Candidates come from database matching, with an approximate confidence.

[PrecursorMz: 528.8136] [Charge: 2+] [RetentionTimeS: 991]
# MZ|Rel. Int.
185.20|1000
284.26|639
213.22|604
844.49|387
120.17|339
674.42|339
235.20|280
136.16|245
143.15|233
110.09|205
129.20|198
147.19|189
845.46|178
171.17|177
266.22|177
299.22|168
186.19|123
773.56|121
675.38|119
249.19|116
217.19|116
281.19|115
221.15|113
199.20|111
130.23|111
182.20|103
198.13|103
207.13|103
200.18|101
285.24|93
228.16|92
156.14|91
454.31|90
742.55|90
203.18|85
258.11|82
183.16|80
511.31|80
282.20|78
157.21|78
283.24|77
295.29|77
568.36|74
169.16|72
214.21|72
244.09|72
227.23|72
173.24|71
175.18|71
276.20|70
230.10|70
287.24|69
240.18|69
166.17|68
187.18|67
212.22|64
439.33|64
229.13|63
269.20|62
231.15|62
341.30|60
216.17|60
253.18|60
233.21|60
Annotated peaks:
a2	185.20
y2 or b3	284.26
b2	213.22
y8	844.49
y6	674.42
imm. Y	136.16
imm. H	110.09
y1-H2O	129.20
y1	147.19
y8 M+1	845.46
b3-H2O or y2-H2O	266.22
b8 or y7	773.56
y6 M+1	675.38
y4	454.31
Peptide: LVAVGYGIHK
Match confidence: 99%
PTMs: none; Elemental formula: C50H81N13O12; Precursor error: -0.1 ppm; Intensity explained: 48%; Backbone bonds with an ion: 4 of 9; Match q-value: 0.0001; Protein match: Elongation factor 1-beta' (552649, A0A7M7R9H2); Taxon: Apis mellifera; Order not shown by the fragments: L1-V2, A3-V4, G5-Y6, G7-H9

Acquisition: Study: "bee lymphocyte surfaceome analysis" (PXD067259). Biological source: Apis mellifera. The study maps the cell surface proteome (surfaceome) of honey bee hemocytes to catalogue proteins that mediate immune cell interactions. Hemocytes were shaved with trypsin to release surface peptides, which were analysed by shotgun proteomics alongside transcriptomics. Proteolysis: trypsin. Instrument: Orbitrap Exploris 240; fragmentation: HCD. Fragment tolerance: 0.5 m/z.